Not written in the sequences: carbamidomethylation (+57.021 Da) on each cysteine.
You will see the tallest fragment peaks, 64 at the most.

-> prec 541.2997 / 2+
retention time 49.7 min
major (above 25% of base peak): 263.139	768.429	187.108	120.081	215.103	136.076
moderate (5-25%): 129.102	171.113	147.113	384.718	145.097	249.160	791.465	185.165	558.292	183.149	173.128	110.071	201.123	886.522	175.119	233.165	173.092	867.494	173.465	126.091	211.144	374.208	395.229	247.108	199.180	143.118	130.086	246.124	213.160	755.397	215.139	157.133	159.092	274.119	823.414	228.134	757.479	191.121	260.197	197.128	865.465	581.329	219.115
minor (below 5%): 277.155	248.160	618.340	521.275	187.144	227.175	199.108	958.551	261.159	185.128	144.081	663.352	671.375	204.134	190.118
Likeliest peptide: DVVPIYFTK
Certainty: 99%
Modifications: none | Theoretical neutral mass: 1080.5855 Da | Precursor mass error: -0.6 ppm | Neutral mass: 1080.585 Da | Order not shown by the fragments: D1-V2
Labelled peaks: y1 +K 147.113 | y2 +T 248.160 | y3 +F 395.229 | y4 +Y 558.292 | y5 +I 671.375 | y6 +P 768.429 | y6^2 384.718 | y7 +V 867.494 | b2 +DV 215.103 | y1-H2O 129.102 | y1-NH3 130.086 | a2 187.108 | internal-PIY 374.208 | internal-PIYF 521.275 | immonium F 120.081 | immonium Y 136.076

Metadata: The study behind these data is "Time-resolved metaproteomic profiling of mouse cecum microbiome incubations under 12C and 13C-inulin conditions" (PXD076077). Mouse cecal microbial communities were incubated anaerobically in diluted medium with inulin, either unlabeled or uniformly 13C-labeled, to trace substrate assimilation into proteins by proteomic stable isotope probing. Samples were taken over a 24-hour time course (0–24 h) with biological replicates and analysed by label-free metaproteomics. Digestion was done with trypsin. Tandem mass spectra were obtained on Orbitrap Fusion by means of HCD fragmentation.